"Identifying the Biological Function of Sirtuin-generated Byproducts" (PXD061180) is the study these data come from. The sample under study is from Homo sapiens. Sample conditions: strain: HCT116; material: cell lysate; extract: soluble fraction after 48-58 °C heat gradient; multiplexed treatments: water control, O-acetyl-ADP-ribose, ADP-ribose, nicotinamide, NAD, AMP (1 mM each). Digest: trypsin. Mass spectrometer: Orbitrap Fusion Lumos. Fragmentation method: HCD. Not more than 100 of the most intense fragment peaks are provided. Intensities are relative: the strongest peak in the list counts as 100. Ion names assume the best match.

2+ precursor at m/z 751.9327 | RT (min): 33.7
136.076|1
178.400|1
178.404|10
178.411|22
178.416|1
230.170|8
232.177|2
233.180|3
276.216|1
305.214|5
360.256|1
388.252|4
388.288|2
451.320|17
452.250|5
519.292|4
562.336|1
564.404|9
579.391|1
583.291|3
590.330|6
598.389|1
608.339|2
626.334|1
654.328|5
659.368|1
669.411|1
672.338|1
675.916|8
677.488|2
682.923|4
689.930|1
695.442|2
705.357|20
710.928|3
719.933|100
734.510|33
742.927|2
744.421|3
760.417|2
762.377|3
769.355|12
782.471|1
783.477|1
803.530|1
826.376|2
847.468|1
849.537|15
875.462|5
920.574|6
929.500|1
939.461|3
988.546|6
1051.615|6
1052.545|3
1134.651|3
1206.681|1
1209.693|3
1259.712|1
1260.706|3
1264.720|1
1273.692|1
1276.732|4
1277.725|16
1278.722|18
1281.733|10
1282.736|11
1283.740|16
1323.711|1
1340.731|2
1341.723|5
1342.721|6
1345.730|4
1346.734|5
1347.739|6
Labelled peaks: 719.933 p-CH4SO²⁺, 734.510 y4, 705.357 b4-CH4SO, 451.320 y1, 849.537 y5, 769.355 b4, 564.404 y2, 1051.615 y7, 590.330 b3-CH4SO, 988.546 b7-CH4SO, 920.574 y6, 452.250 b1, 875.462 b6-CH4SO, 654.328 b3, 305.214 intact tag, 519.292 b2-CH4SO, 583.291 b2, 939.461 b6, 1052.545 b7, 762.377 b5-CH4SO, 677.488 y3, 826.376 b5, 742.927 p-H2O²⁺, 626.334 a3
Sequences that fit:
1) [TMTpro]-M[Oxidation]MAN[Deamidated]GILK[TMTpro] [99%]
Elemental formula: C53[13C]14H117N11[15N]4O18S2; Theoretical neutral mass: 1501.8494 Da; Cleavages seen: 7 of 7; Source protein: Adenosylhomocysteinase (AHCY, P23526); Residues: 167-174; Neutral mass: 1501.851 Da